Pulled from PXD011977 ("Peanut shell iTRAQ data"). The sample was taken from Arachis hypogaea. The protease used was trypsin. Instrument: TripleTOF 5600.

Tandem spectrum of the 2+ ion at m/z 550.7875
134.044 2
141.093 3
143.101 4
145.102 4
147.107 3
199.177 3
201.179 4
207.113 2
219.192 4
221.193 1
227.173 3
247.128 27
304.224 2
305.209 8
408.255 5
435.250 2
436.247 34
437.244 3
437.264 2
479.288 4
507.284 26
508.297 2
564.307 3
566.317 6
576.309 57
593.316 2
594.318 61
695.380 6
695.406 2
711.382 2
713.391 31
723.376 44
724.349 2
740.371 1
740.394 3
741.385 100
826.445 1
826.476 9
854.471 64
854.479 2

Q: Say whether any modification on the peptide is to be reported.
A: Yes, list an iTRAQ 8-plex tag on the N-terminus.

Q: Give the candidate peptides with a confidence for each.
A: [+304.2054]-MASFILD
ID confidence: 0.99

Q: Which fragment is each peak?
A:
134.04 y1
199.18 internal IL-CO
227.17 internal IL
247.13 y2
305.21 whole tag
408.26 a1
436.25 b1
479.29 a2
507.28 b2
566.32 a3
576.31 b3-H2O
594.32 b3
713.39 a4
723.38 b4-H2O
741.39 b4
826.48 a5
854.48 b5

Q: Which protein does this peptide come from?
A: Alpha/beta hydrolase fold-3 domain-containing protein (Ahy_B05g078600, A0A444Z7K0), residues 313 to 319.

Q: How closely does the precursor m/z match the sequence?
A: Using the theoretical m/z of 550.8018, one obtains an error of -26.0 ppm.

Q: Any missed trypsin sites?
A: It has none.

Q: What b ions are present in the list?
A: b1, b2, b3, b4 and b5.